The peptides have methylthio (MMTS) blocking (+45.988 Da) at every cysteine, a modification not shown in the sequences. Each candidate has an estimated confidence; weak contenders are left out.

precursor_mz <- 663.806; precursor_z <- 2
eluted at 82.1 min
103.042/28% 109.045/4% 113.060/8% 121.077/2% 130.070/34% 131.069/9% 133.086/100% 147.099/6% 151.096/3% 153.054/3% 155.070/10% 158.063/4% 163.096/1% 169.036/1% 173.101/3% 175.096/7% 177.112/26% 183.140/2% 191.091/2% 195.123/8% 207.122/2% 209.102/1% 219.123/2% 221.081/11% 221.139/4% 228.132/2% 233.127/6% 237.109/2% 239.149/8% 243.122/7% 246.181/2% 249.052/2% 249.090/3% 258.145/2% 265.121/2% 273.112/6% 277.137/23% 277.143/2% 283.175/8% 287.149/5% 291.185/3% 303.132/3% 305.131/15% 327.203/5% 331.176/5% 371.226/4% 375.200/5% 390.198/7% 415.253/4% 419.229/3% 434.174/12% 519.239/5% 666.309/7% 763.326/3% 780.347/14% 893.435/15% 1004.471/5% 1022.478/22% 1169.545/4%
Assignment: [Delta:H(2)C(2)]-MFEINFENEK (prob. 0.85)
Modifications: an acetaldehyde adduct on the N-terminus
Theoretical neutral mass: 1325.5962 Da
Matched intensity: 35%
Cleavages seen: 7 of 9
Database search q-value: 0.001
Measured neutral mass: 1325.597 Da
Order not shown by the fragments: N8-K10
Peaks accounted for: 130.070 a1, 277.137 a2, 1022.478 y8, 305.131 b2, 893.435 y7, 780.347 y6, 434.174 b3, 666.309 y5, 390.198 y3, 1004.471 y8-H2O, 519.239 y4, 375.200 INF internal, 1169.545 y9, 158.063 b1, 763.326 y6-NH3, 258.145 y2-H2O

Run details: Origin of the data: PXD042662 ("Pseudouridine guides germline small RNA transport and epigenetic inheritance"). Sample source (organism): Arabidopsis thaliana. Anti-GFP magnetic bead co-IP from GFP-NHP2 or Col-0 tissue; in-solution trypsin digestion (TCEP, MMTS); Evosep One 88 min gradient on C18 column; Orbitrap Exploris 480, positive mode DDA, HCD. Recorded for this sample: extract: anti-GFP immunoprecipitation. The proteins were cleaved with trypsin. Acquired on Orbitrap Exploris 480.